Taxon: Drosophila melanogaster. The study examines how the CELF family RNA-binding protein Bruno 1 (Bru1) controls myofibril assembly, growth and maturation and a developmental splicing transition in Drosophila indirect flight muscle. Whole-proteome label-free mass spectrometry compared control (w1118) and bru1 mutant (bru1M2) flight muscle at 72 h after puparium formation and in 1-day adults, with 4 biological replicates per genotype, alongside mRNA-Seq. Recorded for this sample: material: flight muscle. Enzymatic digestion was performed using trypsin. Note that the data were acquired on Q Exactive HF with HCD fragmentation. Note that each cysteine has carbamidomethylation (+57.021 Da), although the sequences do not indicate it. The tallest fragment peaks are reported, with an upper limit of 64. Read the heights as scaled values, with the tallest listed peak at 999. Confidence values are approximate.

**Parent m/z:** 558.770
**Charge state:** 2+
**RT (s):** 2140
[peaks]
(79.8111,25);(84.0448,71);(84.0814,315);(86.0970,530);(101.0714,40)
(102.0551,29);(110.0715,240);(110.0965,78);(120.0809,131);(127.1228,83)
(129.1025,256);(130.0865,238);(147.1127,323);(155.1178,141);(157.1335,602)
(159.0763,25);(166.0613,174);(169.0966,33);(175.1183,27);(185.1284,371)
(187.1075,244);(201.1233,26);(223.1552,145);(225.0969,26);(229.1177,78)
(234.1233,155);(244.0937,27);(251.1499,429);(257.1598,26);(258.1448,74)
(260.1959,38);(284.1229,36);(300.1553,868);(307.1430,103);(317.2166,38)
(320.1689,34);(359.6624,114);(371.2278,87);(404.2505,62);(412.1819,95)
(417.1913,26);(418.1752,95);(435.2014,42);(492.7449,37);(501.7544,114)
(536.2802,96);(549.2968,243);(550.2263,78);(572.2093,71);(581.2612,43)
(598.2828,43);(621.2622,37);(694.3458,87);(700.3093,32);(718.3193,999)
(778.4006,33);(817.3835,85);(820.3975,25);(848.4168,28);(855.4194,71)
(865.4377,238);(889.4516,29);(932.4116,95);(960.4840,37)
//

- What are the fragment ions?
  84.0448 imm. Q-NH3; 84.0814 imm. K-NH3; 86.0970 imm. L/I; 101.0714 imm. Q; 129.1025 y1-H2O; 130.0865 y1-NH3; 147.1127 y1; 157.1335 a2; 169.0966 internal PA; 185.1284 b2; 201.1233 internal LD-CO; 229.1177 internal LD; 244.0937 internal DQ; 284.1229 internal PAD; 300.1553 b3; 307.1430 y2; 359.6624 y6 2+; 412.1819 internal PADQ; 417.1913 y3-H2O; 418.1752 y3-NH3; 435.2014 y3; 549.2968 b6-H2O; 550.2263 y4; 572.2093 internal PADQC; 621.2622 y5; 700.3093 y6-H2O; 718.3193 y6; 817.3835 y7; 932.4116 y8

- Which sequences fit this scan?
  ALDVPADQCK (99%)